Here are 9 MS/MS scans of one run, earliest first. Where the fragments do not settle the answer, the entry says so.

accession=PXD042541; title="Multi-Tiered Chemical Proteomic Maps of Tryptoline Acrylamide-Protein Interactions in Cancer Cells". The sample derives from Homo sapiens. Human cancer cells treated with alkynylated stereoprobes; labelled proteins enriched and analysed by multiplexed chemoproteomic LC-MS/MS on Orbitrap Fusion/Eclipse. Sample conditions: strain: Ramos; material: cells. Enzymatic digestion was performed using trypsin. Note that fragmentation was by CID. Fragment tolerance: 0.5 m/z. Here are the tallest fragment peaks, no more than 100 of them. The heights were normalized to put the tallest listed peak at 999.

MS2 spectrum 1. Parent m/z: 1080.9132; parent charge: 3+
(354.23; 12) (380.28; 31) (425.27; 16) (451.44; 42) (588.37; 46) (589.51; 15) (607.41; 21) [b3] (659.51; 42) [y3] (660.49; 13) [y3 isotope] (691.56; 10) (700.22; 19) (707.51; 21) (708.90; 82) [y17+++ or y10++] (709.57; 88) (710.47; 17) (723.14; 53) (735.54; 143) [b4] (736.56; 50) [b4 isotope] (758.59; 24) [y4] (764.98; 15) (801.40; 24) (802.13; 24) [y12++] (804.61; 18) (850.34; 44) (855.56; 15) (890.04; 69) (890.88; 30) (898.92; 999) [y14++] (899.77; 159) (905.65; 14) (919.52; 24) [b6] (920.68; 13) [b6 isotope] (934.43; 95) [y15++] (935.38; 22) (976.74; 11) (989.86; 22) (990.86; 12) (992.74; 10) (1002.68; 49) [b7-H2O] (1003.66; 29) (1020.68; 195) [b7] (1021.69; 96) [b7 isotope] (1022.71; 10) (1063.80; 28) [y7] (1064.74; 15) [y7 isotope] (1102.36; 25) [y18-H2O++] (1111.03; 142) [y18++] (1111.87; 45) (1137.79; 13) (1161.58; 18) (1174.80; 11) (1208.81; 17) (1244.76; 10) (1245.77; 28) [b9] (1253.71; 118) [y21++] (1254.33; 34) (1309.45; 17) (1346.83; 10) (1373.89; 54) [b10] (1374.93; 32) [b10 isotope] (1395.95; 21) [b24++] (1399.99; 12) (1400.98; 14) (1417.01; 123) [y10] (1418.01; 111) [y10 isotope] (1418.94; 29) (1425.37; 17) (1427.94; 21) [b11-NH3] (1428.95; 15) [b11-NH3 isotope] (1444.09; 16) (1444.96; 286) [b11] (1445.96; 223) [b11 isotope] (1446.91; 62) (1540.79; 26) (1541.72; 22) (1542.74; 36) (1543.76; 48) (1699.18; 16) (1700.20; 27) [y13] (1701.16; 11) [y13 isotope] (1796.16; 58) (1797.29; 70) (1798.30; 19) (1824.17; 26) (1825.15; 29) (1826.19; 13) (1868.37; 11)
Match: [TMTpro]-SSQQPSTPQQAPPGQ[Deamidated]PQQGTFVAHK[TMTpro]
Confidence: low, 45%
Could also be: [TMTpro]-SSQQPSTPQQAPPGQPQ[Deamidated]QGTFVAHK[TMTpro] (very low, 15%); [TMTpro]-SSQQPSTPQQAPPGQPQQ[Deamidated]GTFVAHK[TMTpro] (very low, 10%); [TMTpro]-SSQQPSTPQQAPPGQPQQGTFVAHK[TMTpro] isolated at M+1 (very low, 10%)

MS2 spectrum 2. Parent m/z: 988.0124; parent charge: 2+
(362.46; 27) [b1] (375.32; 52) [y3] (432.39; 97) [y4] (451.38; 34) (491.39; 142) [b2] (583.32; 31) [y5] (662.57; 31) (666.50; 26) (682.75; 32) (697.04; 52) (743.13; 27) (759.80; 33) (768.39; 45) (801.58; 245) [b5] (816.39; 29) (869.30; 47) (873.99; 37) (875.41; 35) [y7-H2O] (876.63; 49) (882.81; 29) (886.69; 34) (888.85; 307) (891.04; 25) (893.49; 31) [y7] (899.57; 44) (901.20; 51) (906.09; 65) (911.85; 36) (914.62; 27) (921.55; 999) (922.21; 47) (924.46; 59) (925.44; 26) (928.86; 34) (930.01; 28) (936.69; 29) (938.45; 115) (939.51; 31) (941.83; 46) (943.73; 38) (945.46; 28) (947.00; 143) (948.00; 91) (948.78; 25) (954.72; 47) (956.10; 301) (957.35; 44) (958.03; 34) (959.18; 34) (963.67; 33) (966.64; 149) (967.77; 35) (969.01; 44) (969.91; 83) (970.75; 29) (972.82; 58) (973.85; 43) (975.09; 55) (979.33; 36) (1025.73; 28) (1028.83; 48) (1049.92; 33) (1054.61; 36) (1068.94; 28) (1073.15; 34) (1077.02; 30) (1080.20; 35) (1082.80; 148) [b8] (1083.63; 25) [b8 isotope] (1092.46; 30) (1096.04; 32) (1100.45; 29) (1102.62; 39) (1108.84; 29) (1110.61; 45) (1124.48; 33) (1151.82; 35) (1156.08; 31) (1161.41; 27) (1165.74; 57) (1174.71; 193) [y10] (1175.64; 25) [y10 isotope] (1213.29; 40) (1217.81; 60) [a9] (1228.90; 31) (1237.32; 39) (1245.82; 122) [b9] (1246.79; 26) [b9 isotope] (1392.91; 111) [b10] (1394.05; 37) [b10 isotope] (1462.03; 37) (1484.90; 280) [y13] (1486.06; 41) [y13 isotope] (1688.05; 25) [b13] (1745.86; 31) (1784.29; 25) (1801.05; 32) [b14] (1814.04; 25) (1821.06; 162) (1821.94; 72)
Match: [TMTpro]-GEPGRPALYFC[Trioxidation]GSIR
Confidence: fairly high, 90%
Molecular formula: C80[13C]7H136N22[15N]2O26S | Calculated mass: 1973.9954 Da | Bonds covered: 10 of 14 | Residues the ladder does not order: P3-R5, P6-L8

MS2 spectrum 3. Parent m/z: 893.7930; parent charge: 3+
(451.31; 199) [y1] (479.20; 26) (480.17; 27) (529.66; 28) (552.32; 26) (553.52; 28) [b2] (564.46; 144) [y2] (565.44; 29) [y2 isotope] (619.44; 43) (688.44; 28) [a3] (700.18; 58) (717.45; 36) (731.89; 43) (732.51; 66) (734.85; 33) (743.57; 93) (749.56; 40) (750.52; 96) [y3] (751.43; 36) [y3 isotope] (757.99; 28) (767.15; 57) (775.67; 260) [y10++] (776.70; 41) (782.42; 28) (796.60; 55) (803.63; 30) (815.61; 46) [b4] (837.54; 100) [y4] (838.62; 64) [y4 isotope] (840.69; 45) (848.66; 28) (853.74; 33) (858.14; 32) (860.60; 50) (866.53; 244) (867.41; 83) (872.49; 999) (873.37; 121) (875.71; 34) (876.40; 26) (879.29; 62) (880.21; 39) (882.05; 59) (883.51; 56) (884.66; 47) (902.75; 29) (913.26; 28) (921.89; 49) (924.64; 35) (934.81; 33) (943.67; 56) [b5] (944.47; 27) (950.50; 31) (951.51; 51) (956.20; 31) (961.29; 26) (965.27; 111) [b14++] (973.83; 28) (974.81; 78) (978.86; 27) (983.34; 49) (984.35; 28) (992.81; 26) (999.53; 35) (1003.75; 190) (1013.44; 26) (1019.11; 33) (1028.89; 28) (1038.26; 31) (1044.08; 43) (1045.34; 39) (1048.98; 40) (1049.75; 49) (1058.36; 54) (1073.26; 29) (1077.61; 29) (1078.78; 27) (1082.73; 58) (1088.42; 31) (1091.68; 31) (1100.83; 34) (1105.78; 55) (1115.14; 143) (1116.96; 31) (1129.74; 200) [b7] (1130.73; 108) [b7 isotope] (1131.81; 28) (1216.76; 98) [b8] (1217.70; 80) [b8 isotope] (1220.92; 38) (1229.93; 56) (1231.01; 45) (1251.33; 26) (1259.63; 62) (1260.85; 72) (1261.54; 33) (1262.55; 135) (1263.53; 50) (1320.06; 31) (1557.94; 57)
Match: [TMTpro]-TFYVQADSPEDM[Oxidation]HSWIK[TMTpro] isolated at M+1
Confidence: fairly high, 85%
Could also be: [TMTpro]-TFYVQADSP[Oxidation]EDMHSWIK[TMTpro] isolated at M+1 (very low, 10%)
Molecular formula: C109[13C]14H182N24[15N]4O36S | Calculated mass: 2677.3343 Da | Bonds covered: 9 of 16 | Residues the ladder does not order: T1-F2, Y3-V4, A6-D7, P9-H13

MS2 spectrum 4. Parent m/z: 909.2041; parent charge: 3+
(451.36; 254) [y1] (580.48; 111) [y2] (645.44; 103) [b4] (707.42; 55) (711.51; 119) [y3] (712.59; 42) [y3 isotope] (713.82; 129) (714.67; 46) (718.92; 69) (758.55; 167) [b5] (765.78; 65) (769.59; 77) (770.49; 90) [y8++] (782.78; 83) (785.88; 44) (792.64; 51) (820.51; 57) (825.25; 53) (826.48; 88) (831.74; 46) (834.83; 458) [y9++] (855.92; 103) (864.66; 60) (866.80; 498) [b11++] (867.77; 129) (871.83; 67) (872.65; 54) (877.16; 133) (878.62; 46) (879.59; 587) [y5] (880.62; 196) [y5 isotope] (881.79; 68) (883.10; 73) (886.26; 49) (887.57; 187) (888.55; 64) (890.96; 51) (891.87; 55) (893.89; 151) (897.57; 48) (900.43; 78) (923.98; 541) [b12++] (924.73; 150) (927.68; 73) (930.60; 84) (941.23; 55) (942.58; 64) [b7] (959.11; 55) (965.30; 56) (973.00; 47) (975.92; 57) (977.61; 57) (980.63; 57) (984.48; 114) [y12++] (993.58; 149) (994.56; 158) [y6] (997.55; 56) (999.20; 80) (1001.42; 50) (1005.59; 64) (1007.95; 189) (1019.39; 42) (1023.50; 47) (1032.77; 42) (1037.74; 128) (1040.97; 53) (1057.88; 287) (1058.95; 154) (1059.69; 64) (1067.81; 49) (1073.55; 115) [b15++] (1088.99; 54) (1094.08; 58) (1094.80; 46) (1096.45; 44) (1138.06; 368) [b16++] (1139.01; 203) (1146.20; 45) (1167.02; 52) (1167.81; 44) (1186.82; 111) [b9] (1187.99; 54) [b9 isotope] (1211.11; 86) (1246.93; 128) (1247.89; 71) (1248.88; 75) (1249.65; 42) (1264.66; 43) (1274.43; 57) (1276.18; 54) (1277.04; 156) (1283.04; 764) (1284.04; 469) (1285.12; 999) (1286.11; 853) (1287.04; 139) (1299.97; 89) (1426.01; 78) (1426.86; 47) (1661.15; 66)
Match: [TMTpro]-SGPVILADEIK[TMTpro]N[Deamidated]PAMEK[TMTpro]
Confidence: medium, 75%
Could also be: [TMTpro]-SGPVILADEIK[TMTpro]NPAMEK[TMTpro] isolated at M+1 (very low, 15%)

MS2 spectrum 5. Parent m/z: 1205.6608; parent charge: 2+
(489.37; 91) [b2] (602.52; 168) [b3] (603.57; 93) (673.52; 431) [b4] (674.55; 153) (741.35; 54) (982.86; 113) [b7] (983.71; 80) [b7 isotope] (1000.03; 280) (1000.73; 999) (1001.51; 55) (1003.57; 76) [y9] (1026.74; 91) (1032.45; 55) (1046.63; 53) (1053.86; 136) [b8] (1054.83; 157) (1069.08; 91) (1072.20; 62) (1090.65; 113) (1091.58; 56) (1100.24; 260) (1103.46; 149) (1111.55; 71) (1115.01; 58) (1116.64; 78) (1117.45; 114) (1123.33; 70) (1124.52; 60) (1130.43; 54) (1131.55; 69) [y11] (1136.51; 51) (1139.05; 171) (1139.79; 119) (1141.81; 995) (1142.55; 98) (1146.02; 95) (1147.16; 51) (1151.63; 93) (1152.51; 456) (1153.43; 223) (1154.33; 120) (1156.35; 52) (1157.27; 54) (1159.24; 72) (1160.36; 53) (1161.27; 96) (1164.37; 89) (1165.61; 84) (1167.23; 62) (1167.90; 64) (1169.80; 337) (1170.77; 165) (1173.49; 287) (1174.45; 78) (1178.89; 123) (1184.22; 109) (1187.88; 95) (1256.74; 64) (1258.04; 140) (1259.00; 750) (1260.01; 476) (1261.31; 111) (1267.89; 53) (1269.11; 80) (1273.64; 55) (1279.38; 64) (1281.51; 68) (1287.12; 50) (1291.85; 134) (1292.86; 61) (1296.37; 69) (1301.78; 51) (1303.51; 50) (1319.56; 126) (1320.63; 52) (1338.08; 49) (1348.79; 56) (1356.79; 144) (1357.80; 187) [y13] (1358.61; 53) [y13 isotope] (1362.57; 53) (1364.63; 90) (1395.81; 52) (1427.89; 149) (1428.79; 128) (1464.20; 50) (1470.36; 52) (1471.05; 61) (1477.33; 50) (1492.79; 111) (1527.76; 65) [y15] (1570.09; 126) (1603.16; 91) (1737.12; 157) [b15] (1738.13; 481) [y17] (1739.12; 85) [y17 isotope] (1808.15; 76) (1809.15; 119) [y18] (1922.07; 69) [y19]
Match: [TMTpro]-ALLAPLVAPEAGEAEPGSQ[Deamidated]ER
Confidence: very low, 35%
Could also be: [TMTpro]-ALLAPLVAPEAGEAEPGSQER isolated at M+1 (very low, 5%)

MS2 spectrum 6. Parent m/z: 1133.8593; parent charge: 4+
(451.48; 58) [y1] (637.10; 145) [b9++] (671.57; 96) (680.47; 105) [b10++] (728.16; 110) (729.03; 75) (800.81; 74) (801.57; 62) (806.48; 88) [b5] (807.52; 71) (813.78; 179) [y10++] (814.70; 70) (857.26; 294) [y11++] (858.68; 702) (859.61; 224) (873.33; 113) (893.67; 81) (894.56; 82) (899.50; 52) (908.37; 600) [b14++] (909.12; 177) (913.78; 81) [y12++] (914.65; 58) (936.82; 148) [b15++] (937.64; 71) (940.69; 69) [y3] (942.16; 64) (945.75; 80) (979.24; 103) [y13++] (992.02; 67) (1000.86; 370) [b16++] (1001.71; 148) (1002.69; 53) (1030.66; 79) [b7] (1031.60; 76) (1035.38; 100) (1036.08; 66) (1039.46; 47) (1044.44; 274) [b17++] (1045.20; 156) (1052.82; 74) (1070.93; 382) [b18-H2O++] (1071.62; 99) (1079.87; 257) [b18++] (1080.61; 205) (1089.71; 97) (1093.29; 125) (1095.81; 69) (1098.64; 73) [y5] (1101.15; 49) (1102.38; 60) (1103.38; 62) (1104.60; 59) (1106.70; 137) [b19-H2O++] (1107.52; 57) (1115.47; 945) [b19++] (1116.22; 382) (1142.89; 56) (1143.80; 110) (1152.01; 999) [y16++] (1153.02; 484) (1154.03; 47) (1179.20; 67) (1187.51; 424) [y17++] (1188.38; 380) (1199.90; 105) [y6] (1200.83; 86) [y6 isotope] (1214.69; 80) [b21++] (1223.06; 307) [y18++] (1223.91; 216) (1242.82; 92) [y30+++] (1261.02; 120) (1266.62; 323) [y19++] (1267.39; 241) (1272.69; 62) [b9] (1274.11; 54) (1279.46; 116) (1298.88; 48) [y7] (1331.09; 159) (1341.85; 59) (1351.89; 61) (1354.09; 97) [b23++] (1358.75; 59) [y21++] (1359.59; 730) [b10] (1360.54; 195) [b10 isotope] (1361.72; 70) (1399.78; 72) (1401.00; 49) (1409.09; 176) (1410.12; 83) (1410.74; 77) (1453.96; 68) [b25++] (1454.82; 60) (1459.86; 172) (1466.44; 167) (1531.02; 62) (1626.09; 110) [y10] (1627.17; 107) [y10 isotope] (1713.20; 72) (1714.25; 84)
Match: [TMTpro]-GISEDSHLESLQ[Deamidated]DVGQSAAPTFMISPETVTGTGK[TMTpro]K[TMTpro] isolated at M+1
Confidence: low, 50%
Could also be: [TMTpro]-GISEDSHLESLQDVGQ[Deamidated]SAAPTFMISPETVTGTGK[TMTpro]K[TMTpro] isolated at M+1 (very low, 25%); [TMTpro]-GISEDSHLESLQDVGQSAAPTFMISPETVTGTGK[TMTpro]K[TMTpro] isolated at M+2 (very low, 15%)

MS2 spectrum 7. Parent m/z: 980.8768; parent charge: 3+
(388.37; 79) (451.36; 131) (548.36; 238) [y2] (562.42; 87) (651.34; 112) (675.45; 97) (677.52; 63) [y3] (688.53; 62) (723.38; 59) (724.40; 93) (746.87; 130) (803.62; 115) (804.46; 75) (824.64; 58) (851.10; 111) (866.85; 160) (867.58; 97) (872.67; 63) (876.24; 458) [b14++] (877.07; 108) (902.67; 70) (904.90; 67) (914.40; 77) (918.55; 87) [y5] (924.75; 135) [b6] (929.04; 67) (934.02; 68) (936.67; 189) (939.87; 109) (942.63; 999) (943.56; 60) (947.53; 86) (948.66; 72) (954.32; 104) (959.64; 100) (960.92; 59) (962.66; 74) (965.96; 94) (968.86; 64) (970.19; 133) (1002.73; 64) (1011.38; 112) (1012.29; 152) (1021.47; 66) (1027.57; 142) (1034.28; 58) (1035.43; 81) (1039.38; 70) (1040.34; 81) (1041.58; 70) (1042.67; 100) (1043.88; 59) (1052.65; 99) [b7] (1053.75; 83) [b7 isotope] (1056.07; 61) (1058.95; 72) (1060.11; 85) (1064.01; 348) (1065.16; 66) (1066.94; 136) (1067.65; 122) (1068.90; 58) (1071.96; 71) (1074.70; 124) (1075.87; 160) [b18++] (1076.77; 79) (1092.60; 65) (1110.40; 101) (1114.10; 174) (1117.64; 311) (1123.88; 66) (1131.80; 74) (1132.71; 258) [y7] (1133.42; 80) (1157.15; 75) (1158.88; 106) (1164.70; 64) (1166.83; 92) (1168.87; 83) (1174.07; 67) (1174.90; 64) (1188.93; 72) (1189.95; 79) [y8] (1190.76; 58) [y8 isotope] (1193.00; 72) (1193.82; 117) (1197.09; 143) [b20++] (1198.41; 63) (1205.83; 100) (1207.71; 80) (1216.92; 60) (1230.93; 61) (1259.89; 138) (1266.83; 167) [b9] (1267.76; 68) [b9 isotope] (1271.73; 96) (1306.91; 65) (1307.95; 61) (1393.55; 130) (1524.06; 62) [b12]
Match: [TMTpro]-GLQGTYQDVGSLNIGDVQLEK[TMTpro]P isolated at M+1
Confidence: medium, 70%

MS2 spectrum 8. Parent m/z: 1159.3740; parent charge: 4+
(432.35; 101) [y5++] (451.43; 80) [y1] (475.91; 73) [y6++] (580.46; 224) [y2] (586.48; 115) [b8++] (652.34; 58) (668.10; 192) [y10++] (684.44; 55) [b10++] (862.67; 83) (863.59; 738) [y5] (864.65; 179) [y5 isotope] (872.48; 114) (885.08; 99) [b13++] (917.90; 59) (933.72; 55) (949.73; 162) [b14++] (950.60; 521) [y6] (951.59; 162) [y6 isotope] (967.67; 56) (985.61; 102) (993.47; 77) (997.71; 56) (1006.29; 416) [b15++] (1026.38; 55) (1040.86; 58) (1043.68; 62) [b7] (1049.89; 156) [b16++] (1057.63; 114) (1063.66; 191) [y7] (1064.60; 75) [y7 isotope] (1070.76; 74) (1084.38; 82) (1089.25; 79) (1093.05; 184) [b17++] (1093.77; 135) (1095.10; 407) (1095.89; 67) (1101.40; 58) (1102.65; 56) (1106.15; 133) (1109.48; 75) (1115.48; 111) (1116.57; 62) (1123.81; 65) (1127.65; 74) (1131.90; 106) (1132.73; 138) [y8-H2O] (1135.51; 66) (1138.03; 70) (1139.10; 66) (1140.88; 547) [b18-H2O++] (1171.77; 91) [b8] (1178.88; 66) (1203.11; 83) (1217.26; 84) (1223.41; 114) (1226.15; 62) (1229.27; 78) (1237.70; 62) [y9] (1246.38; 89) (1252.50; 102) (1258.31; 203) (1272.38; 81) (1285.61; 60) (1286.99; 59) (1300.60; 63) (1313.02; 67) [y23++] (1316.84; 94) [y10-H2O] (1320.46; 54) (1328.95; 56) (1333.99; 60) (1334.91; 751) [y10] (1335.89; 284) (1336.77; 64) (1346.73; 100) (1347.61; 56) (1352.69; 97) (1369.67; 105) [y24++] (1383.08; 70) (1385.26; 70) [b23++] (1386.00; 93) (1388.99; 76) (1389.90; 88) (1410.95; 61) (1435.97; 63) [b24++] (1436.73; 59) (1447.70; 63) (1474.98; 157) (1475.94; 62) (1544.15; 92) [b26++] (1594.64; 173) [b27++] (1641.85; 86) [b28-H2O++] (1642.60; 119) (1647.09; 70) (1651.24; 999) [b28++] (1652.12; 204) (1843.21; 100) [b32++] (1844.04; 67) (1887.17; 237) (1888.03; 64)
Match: SK[TMTpro]PSEPIQPVNTWEISSLPSSTVTSETLPSSLSPSVEK[TMTpro]
Confidence: high, 98%
Molecular formula: C192[13C]14H335N45[15N]4O70 | Calculated mass: 4633.4511 Da | Bonds covered: 19 of 37 | Residues the ladder does not order: S1-I7, P9-V10, N11-W13, L18-V23, S25-E26, P34-V36

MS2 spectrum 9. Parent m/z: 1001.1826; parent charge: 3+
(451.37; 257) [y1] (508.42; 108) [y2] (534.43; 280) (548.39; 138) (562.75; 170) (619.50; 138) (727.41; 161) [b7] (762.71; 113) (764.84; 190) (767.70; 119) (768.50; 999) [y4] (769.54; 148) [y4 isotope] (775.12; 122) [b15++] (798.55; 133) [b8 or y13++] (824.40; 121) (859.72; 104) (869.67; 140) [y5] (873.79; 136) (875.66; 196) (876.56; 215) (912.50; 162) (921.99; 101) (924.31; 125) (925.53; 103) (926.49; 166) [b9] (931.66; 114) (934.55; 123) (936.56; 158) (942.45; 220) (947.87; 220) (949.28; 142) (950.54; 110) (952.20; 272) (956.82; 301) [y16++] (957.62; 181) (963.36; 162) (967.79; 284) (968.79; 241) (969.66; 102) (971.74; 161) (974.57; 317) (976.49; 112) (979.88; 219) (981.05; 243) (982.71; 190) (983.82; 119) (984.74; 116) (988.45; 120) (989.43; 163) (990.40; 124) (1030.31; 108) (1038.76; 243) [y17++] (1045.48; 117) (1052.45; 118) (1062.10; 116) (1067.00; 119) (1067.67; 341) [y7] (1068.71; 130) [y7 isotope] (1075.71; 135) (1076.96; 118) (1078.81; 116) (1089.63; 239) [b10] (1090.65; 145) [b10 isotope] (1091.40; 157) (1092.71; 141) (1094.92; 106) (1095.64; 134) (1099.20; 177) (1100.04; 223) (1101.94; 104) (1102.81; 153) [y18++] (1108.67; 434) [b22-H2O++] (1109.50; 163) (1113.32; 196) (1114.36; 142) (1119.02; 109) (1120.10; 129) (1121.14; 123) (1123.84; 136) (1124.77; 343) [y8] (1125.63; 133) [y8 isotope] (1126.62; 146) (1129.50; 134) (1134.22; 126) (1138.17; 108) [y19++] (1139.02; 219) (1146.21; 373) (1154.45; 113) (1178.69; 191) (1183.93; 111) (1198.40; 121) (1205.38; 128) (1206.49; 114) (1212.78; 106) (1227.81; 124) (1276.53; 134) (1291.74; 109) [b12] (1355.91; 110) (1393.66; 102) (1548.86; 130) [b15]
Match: VTNGELLAQYMADAASELGPTTPYGK[TMTpro]
Confidence: high, 99%
Molecular formula: C126[13C]7H210N30[15N]2O44S | Calculated mass: 3000.5075 Da | Bonds covered: 12 of 25 | Residues the ladder does not order: V1-L7, M11-A12, D13-A15, S16-L18, P20-T21, P23-Y24